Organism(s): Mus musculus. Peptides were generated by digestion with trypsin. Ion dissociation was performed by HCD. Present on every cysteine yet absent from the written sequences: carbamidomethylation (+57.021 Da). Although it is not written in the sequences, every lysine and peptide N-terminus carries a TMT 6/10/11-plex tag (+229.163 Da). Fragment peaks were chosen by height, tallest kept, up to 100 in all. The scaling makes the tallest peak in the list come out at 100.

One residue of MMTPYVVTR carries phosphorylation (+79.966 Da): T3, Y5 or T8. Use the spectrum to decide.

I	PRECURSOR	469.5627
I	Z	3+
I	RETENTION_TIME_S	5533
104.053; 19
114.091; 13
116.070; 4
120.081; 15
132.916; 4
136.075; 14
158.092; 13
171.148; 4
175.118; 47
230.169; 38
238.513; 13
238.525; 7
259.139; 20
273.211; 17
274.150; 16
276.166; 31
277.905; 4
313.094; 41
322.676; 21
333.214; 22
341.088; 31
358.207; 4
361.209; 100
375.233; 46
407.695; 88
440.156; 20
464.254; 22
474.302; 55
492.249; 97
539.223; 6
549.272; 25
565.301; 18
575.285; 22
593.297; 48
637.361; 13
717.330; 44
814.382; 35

ion(s): y(6)^2 at 407.695, b(3) at 593.297 and y(5) at 717.330 | fits: Y5 | does not fit: T3. Putting the modification on Y5 matches y(2) at 276.166, y(3) at 375.233 and y(4) at 474.302; putting it on T8 does not. Answer: Y5 (MMTPY(ph)VVTR).

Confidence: 0.99
Ions assigned:
- 104.053: M immonium
- 136.075: Y immonium
- 158.092: y(1)-NH3
- 175.118: y(1)
- 230.169: whole tag
- 259.139: y(2)-NH3
- 276.166: y(2)
- 313.094: internal PY(ph)-CO
- 333.214: a(1)
- 341.088: internal PY(ph)
- 358.207: y(3)-NH3
- 361.209: b(1)
- 375.233: y(3)
- 407.695: y(6)^2
- 440.156: internal PY(ph)V
- 464.254: a(2)
- 474.302: y(4)
- 492.249: b(2)
- 539.223: internal PY(ph)VV
- 565.301: a(3)
- 575.285: b(3)-H2O
- 593.297: b(3)
- 717.330: y(5)
- 814.382: y(6)